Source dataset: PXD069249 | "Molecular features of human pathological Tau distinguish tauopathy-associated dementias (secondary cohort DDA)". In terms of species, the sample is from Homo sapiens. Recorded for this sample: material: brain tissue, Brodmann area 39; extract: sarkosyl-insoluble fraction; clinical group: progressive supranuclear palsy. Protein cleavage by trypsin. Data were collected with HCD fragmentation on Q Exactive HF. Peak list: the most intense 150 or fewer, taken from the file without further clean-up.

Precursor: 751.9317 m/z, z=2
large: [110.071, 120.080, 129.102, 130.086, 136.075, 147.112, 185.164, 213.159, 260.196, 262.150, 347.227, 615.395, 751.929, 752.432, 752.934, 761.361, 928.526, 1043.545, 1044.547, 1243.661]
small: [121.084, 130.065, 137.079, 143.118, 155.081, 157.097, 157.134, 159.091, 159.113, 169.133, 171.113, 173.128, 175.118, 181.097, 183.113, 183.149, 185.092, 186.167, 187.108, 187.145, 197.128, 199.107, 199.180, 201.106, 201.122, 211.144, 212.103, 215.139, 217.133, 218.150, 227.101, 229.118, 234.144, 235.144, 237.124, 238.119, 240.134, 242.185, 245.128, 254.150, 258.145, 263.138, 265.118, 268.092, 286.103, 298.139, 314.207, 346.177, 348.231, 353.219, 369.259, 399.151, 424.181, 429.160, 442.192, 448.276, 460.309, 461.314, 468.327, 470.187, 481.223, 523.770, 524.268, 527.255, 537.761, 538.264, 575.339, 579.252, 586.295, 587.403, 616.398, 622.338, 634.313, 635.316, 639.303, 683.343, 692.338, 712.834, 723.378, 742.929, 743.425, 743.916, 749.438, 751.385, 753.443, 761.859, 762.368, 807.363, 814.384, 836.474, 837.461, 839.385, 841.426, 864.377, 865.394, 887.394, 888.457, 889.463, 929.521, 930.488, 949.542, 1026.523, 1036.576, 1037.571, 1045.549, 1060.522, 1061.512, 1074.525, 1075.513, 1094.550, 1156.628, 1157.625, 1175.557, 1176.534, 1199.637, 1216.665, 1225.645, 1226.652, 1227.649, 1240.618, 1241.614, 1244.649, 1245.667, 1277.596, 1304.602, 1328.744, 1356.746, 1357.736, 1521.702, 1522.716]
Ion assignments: y1 = 147.112, y2 = 260.196, y3 = 347.227, y4 = 460.309, y5 = 575.339, y8 = 888.457, b3 = 369.259, b4 = 468.327, b5 = 615.395, b8 = 928.526, b9 = 1043.545, b10 = 1156.628, b11 = 1243.661, b11++ = 622.338, b12 = 1356.746, y1-H2O = 129.102, y1-NH3 = 130.086, y2-H2O = 242.185, y12-H2O = 1328.744, b9-NH3 = 1026.523, b11-H2O = 1225.645, a5 = 587.403, precursor-H2O++ = 742.929, precursor-NH3++ = 743.425, precursor++ = 751.929, ISL internal = 314.207, FPT internal = 346.177, PTDD internal = 429.160, immonium F = 120.080, immonium F 13C = 121.084, y3 13C = 348.231, y4 13C = 461.314, b5 13C = 616.398, precursor++ 13C = 752.432, precursor++ 13C2 = 752.934, precursor++ 13C3 = 753.443, y8 13C = 889.463, b8 13C = 929.521, b9 13C = 1044.547, b9 13C2 = 1045.549, b10 13C = 1157.625, b11-H2O 13C = 1226.652, b11-H2O 13C2 = 1227.649
Candidates:
1. RLVVFPTDDISLK | 99%
PTMs: none | Elemental formula: C69H115N17O20 | Precursor mass error: -1.1 ppm | Protein: Neural cell adhesion molecule L1 (L1CAM, P32004) | Species: Homo sapiens